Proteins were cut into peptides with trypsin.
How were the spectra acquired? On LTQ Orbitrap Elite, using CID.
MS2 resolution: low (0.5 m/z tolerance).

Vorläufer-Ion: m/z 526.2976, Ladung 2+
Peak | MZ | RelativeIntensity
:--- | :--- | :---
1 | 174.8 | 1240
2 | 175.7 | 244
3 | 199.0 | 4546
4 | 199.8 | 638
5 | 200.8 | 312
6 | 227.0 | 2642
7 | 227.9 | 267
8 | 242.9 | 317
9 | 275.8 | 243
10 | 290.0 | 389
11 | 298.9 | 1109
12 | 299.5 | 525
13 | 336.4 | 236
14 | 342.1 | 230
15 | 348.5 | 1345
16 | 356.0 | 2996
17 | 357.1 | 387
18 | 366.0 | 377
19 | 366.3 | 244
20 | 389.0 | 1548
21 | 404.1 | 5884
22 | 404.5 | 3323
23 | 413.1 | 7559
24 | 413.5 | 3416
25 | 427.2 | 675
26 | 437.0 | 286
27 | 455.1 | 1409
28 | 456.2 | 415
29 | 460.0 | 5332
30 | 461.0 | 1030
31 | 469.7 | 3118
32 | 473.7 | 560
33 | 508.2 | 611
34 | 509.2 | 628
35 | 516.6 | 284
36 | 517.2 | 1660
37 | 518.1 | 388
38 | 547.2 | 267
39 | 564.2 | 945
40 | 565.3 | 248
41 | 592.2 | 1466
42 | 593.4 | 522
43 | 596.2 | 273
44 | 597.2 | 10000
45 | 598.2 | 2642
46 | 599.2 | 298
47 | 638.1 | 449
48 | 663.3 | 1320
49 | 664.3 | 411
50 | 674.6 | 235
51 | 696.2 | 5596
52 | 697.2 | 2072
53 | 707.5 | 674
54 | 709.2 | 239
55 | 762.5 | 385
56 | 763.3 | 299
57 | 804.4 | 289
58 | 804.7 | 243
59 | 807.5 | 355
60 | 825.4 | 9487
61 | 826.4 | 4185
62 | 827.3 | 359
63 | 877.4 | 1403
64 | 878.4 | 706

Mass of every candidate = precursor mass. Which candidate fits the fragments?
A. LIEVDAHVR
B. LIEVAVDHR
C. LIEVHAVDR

C, that is, LIEVHAVDR.

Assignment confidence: 99%
Fragment annotation: 174.8 y1 +R, 290.0 y2 +D, 389.0 y3 +V, 460.0 y4 +A, 597.2 y5 +H, 298.9 y5^2, 696.2 y6 +V, 348.5 y6^2, 825.4 y7 +E, 413.1 y7^2, 469.7 y8^2 +I, 227.0 b2 +LI, 356.0 b3 +E, 455.1 b4 +V, 592.2 b5 +H, 663.3 b6 +A, 877.4 b8 +VD, 199.0 a2, 427.2 a4, 564.2 a5, 517.2 p-H2O^2, 357.1 b3 13C, 456.2 b4 13C, 461.0 y4 13C, 593.4 b5 13C, 598.2 y5 13C, 664.3 b6 13C, 697.2 y6 13C, 826.4 y7 13C, 878.4 b8 13C